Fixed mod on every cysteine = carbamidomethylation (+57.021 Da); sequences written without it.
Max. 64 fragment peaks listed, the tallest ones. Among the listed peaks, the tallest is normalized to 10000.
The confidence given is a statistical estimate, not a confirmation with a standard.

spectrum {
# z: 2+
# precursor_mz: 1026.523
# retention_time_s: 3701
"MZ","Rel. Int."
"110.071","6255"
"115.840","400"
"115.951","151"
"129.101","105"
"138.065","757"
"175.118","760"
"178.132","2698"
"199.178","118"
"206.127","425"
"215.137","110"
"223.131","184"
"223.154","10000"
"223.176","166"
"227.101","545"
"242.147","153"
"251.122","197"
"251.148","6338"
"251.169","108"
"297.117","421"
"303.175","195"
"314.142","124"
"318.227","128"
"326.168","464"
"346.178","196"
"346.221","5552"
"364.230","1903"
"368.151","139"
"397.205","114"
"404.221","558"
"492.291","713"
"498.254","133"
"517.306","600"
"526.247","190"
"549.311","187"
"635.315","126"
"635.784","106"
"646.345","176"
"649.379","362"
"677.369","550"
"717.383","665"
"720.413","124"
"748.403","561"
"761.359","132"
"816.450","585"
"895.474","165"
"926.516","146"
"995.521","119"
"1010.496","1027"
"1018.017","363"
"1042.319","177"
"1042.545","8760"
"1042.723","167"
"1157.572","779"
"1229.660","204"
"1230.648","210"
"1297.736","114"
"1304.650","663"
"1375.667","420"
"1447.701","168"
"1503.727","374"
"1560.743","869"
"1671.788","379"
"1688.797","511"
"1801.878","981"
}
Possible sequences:
1) HIIQGGAAFDPEVAEITGAR: 99%
Modified residues: none; Calculated monoisotopic mass: 2051.0436 Da; Bond coverage: 15 of 19; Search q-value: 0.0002; From protein: ATP-dependent RNA helicase (SCO4096, Q9RKJ0); Order not fixed by the main ion series: H1-I2, G6-A7, P11-E12, G18-A19
Assigned peaks: 110.07 [imm(H)]; 175.12 [y1]; 215.14 [internal IT]; 223.15 [a2]; 227.10 [internal PE]; 242.15 [internal IQ]; 251.15 [b2]; 303.18 [y3]; 314.14 [internal QGGA]; 326.17 [internal PEV]; 346.22 [b3-18]; 364.23 [b3]; 397.21 [internal PEVA]; 404.22 [y4]; 492.29 [b4]; 517.31 [y5]; 526.25 [internal PEVAE]; 549.31 [b5]; 646.35 [y6]; 677.37 [b7]; 717.38 [y7]; 720.41 [a8]; 748.40 [b8]; 816.45 [y8]; 895.47 [b9]; 1010.50 [b10]; 1018.02 [p-17^2]; 1042.55 [y10]; 1157.57 [y11]; 1304.65 [y12]; 1375.67 [y13]; 1503.73 [y15]; 1560.74 [y16]; 1671.79 [y17-17]; 1688.80 [y17]; 1801.88 [y18]

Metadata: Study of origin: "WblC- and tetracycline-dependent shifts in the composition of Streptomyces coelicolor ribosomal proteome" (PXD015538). Sample species: Streptomyces coelicolor A3(2). Sample conditions: strain: A3(2); material: 70S ribosome fraction; genotype: wild type; treatment: untreated. Digest: trypsin. Instrument and fragmentation method: Q Exactive, HCD.